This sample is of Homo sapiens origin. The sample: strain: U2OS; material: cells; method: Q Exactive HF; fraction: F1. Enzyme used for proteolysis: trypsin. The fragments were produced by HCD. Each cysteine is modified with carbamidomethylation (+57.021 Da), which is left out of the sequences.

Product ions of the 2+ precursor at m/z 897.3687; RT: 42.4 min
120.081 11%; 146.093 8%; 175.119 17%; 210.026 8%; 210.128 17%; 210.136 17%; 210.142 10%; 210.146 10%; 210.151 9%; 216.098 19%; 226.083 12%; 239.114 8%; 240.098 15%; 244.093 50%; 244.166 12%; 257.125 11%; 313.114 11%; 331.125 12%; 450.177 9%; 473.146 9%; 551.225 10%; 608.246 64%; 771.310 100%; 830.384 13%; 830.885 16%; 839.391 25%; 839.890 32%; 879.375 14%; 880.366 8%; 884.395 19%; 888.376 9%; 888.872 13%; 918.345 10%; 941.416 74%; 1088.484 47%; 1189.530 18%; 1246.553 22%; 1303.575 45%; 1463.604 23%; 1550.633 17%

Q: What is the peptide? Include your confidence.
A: NESCGGTFGIYGTCDR - 0.99

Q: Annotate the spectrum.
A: 175.12 (y1), 450.18 (y3), 551.23 (y4), 608.25 (y5), 771.31 (y6), 884.40 (y7), 941.42 (y8), 1088.48 (y9), 1189.53 (y10), 1246.55 (y11), 1303.58 (y12), 1463.60 (y13), 1550.63 (y14), 244.09 (b2), 331.13 (b3), 226.08 (b2-H2O), 313.11 (b3-H2O), 473.15 (b4-H2O), 216.10 (a2), 120.08 (imm F)